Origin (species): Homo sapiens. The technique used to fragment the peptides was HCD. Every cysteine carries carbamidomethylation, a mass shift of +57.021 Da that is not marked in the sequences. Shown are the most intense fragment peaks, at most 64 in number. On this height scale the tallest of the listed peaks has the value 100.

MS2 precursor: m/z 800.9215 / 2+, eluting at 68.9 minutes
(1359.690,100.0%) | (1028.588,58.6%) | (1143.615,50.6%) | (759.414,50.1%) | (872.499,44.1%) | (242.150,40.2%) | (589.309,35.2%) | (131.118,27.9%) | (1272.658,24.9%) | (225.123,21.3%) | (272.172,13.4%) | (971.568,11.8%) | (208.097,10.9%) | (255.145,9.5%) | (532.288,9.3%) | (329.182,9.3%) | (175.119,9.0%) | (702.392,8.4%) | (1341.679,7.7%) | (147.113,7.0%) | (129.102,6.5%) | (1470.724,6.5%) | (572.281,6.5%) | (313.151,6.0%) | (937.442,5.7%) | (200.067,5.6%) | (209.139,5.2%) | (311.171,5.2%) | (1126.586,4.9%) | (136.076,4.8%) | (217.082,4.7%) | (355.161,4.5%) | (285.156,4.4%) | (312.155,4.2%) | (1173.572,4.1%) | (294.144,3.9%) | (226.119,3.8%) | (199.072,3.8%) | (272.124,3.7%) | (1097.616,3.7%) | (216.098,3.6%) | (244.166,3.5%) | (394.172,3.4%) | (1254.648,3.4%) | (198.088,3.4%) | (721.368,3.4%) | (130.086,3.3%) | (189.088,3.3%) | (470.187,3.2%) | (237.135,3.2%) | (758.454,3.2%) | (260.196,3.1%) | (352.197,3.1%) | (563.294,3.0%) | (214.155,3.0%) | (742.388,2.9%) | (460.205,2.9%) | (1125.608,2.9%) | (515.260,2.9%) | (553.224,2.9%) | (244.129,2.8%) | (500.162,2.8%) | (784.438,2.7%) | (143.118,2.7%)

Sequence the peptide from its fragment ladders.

Given a precursor m/z of 800.9215 and a charge of 2+, the neutral mass equals 1599.828 Da.

y ions in order from the C-terminus, measured from water plus a proton (19.018):
y1 175.119: +156.101 = R
y2 272.172: +97.053 = P
y4 532.288: +260.116 = tentatively L/I + M(+15.99), or P + Y, order unknown
y5 589.309: +57.021 = G
y6 702.392: +113.083 = L/I
y7 759.414: +57.022 = G
y8 872.499: +113.085 = L/I
y9 971.568: +99.069 = V
y10 1028.588: +57.020 = G
y11 1143.615: +115.027 = tentatively D
y12 1272.658: +129.043 = E
y13 1359.690: +87.032 = S
Intact peptide (MH+) less the final y ion: 241.15 = tentatively L/I + Q, order unknown

Stepping through the b ions from the N-terminus, beginning from a proton (1.007):
b2 242.150: +241.143 = tentatively L/I + Q, order unknown
b3 329.182: +87.032 = S

Reading, N- to C-terminus: [241.143 Da]SE[115.027 Da]GVLGLG[260.116 Da]PR (unresolved stretches are given as masses). Read L as L or I.

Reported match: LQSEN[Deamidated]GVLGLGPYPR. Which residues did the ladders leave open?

LQ weighs 241.143, for the gap of 241.143.
N[Deamidated] weighs 115.027, for the gap of 115.027.
PY weighs 260.116, for the gap of 260.116.
Its calculated mass is 1599.826 Da, and the precursor gives 1599.828.

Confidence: 0.99
Annotation: y(13) 1359.690; y(10) 1028.588; y(11) 1143.615; y(7) 759.414; y(8) 872.499; b(2) 242.150; y(5) 589.309; y(12) 1272.658; b(2)-NH3 225.123; y(2) 272.172; y(9) 971.568; y(2)-NH3 255.145; y(4) 532.288; b(3) 329.182; y(1) 175.119; y(6) 702.392; y(13)-H2O 1341.679; y(14)-NH3 1470.724; y(5)-NH3 572.281; b(3)-H2O 311.171; y(11)-NH3 1126.586; imm. Y 136.076; internal-SE 217.082; b(3)-NH3 312.155; internal-SE-H2O 199.072; internal-N[Deamidated]GV 272.124; internal-QS 216.098; y(12)-H2O 1254.648; internal-QS-H2O 198.088; internal-SE-CO 189.088; a(2) 214.155; y(7)-NH3 742.388; y(4)-NH3 515.260